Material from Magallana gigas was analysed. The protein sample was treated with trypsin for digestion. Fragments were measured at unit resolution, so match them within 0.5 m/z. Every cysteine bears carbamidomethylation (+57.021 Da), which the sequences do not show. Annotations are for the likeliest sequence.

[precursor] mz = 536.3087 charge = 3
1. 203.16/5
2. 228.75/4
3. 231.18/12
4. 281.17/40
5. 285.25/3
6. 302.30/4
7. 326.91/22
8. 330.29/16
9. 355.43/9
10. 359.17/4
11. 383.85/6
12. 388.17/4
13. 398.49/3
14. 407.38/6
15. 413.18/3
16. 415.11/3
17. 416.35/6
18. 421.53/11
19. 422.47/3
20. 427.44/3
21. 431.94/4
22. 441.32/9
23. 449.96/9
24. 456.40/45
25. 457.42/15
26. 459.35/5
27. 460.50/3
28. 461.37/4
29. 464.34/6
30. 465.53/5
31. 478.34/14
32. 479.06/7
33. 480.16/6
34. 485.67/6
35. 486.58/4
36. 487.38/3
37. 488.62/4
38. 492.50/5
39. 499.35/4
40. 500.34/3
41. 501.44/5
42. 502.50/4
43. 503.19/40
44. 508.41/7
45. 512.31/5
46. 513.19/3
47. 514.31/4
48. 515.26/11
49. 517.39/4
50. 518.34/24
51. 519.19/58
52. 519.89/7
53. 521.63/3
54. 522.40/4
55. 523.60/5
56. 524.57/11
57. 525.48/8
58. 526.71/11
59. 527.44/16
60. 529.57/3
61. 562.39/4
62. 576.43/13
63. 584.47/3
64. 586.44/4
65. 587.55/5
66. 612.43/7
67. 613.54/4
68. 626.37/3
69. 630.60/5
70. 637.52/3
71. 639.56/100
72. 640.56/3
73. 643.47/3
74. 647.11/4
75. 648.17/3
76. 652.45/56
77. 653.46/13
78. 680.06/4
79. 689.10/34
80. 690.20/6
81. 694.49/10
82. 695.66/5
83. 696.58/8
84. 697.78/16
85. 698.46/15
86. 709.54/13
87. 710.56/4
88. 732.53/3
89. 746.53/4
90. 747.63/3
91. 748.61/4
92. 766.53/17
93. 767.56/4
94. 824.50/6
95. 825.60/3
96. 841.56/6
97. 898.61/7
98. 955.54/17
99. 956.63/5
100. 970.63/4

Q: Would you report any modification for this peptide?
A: Modifications to report: none.

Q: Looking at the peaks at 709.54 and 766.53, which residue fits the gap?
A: The two peaks differ by 56.99; this matches glycine (G), residue mass 57.02.

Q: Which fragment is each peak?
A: [(203.16, "a2+"), (231.18, "b2+"), (302.30, "a3+"), (326.91, "y6++"), (330.29, "b3+"), (355.43, "y7++"), (421.53, "b8++"), (449.96, "b9++"), (456.40, "y4+"), (478.34, "b10++"), (522.40, "b5-H2O+"), (526.71, "b11++"), (576.43, "b12++"), (637.52, "b6+"), (639.56, "y13++"), (652.45, "y6+"), (653.46, "y6+ iso1"), (689.10, "y14++"), (694.49, "b7+"), (695.66, "b7+ iso1"), (709.54, "y7+"), (710.56, "y7+ iso1"), (766.53, "y8+"), (767.56, "y8+ iso1"), (841.56, "b8+"), (898.61, "b9+"), (955.54, "b10+"), (956.63, "b10+ iso1"), (970.63, "y10+")]

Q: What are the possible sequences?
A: VMVPLPGFGGPVPALR (confident, 99%)

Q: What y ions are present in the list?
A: y4, y6, y7, y8, y10, y13 and y14.